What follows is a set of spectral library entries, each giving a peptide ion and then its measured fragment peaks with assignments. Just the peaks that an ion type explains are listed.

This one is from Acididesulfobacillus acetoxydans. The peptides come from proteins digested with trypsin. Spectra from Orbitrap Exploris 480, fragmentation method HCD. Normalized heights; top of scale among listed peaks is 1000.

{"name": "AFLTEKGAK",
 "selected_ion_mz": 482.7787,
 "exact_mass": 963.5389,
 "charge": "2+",
 "mz_values": [102.0563, 120.0813, 129.1031, 130.0875, 147.1142, 187.1446, 191.1188, 197.1295, 215.1415, 219.1140, 233.1658, 258.1452, 261.1608, 275.1733, 317.1860, 332.1984, 364.7213, 373.7247, 403.2689, 438.2568, 447.2597, 473.7772, 532.3144, 615.3467, 633.3594, 728.4323, 729.4184, 746.4448, 893.5183],
 "intensity_values": [17, 560, 194, 63, 65, 29, 867, 23, 52, 488, 96, 23, 33, 148, 28, 45, 21, 208, 150, 78, 235, 35, 139, 42, 829, 112, 32, 1000, 64],
 "assignment": ["immonium E", "immonium F", "y_1-H2O", "y_1-NH3", "y_1", "internal LT-CO", "a_2", "internal LT-H2O", "internal LT", "b_2", "internal FL-CO", "y_3-NH3", "internal FL", "y_3", "y_6(2+)", "b_3", "y_7-H2O(2+)", "y_7(2+)", "y_4", "y_8-H2O(2+)", "y_8(2+)", "precursor-H2O(2+)", "y_5", "y_6-H2O", "y_6", "y_7-H2O", "y_7-NH3", "y_7", "y_8"]}
Confidence in the match: 99%

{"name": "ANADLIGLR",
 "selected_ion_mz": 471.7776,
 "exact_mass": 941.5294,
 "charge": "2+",
 "mz_values": [143.1191, 158.0936, 169.0616, 171.1143, 175.1196, 186.0882, 201.1241, 229.1197, 257.1269, 345.2263, 355.1260, 372.1536, 458.3118, 468.2136, 571.3956, 686.4200, 757.4624, 854.4852, 871.5088],
 "intensity_values": [107, 195, 301, 82, 482, 771, 91, 140, 100, 653, 276, 74, 712, 78, 726, 759, 1000, 80, 80],
 "assignment": ["internal IG-CO", "a_2", "b_2-NH3", "internal IG", "y_1", "b_2", "internal DL-CO", "internal DL", "b_3", "y_3", "b_4-NH3", "b_4", "y_4", "b_5-NH3", "y_5", "y_6", "y_7", "y_8-NH3", "y_8"]}
Confidence in the match: 99%